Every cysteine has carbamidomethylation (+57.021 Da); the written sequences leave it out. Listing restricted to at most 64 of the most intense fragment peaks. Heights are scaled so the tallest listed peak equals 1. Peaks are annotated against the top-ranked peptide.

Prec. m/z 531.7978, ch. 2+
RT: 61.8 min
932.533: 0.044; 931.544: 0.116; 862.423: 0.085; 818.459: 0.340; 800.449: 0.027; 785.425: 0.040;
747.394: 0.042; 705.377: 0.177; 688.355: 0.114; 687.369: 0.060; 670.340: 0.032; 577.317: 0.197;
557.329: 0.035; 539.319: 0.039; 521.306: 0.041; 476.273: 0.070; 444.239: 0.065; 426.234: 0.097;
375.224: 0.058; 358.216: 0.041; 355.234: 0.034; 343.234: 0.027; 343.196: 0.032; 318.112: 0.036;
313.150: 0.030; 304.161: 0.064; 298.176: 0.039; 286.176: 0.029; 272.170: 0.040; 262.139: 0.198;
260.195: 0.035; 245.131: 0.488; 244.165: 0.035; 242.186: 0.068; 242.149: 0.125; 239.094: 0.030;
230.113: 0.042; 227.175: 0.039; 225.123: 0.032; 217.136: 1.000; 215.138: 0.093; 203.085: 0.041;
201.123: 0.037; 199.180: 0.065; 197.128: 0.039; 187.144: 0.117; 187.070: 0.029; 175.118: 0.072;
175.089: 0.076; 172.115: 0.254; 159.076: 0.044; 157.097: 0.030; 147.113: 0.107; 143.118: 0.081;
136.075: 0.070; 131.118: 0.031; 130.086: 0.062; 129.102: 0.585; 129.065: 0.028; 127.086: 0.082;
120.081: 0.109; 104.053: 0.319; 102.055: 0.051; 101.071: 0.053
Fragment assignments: 262.139 y2 | 375.224 y3 | 476.273 y4 | 577.317 y5 | 705.377 y6 | 818.459 y7 | 931.544 y8 | 245.131 b2 | 358.216 b3 | 687.369 y6-H2O | 688.355 y6-NH3 | 800.449 y7-H2O | 217.136 a2 | 187.144 int TL-CO | 197.128 int TL-H2O | 199.180 int LI-CO | 215.138 int TL | 227.175 int LI | 230.113 int QT | 242.149 int IQ | 242.186 int LK | 343.196 int IQT | 343.234 int TLK | 355.234 int LIQ | 101.071 Imm-Q | 104.053 Imm-M
What it could be:
  MLIQTTLKD | 0.99
PTMs: none; Formula: C46H83N11O15S; Monoisotopic mass: 1061.5791 Da; Precursor error: +1.8 ppm; Bonds covered: 7 of 8; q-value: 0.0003; Protein's organism: Marchantia polymorpha; Precursor neutral mass: 1061.581 Da; Order not shown by the fragments: K8-D9

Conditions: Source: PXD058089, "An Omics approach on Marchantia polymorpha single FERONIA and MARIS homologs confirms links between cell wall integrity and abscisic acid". The sample was obtained from Marchantia polymorpha. The sample: run type: fraction series; material: thallus with rhizoids; pooled conditions: Tak-1, Tak-2, Mpfer-1, Mpmri-1; extract: strong cation exchange fractionation; fraction: SCX fraction 5. The digestion used trypsin. Acquisition details: instrument Q Exactive Plus, fragmentation HCD.